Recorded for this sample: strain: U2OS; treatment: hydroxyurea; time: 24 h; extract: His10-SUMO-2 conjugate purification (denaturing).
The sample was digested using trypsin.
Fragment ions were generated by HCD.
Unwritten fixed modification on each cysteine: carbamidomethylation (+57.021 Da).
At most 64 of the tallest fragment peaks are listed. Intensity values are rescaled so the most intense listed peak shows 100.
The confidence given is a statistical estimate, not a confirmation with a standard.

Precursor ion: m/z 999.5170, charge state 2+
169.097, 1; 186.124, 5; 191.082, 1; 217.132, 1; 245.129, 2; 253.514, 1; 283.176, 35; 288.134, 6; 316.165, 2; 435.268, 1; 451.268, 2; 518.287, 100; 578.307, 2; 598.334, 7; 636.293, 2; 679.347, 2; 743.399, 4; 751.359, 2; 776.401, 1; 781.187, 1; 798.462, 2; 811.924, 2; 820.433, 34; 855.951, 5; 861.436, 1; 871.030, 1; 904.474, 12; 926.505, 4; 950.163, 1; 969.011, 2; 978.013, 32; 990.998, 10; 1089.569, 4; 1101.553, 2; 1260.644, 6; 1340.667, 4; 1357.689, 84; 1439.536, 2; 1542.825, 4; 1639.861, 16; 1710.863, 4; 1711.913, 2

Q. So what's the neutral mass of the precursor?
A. It comes to 1997.019 Da, via (m/z − 1.00728) × 2.

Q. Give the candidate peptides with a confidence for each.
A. [Carbamyl]-FPAPGKPGNYQYTVFLR
Reliability: high, 99%

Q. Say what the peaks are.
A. 435.268 y3, 798.462 y6, 926.505 y7, 1089.569 y8, 1260.644 y10, 1357.689 y11, 679.347 y11^2, 743.399 y12^2, 1542.825 y13, 1639.861 y14, 820.433 y14^2, 1710.863 y15, 855.951 y15^2, 904.474 y16^2, 191.082 b1, 288.134 b2, 1340.667 y11-NH3, 811.924 y14-NH3^2, 990.998 parent-NH3^2, 169.097 internal PA, 186.124 internal GK, 283.176 internal PGK, 451.268 internal PAPGK

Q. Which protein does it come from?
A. Translocation protein SEC63 homolog (SEC63, Q9UGP8), residues 683 to 699.

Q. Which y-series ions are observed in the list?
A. y3, y6, y7, y8, y10, y11, y12, y13, y14, y15 and y16.

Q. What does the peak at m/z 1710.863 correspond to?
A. You are looking at y15 at m/z 1710.863, which corresponds to the last 15 residues (APGKPGNYQYTVFLR), charge 1+.

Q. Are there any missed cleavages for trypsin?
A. No missed cleavages.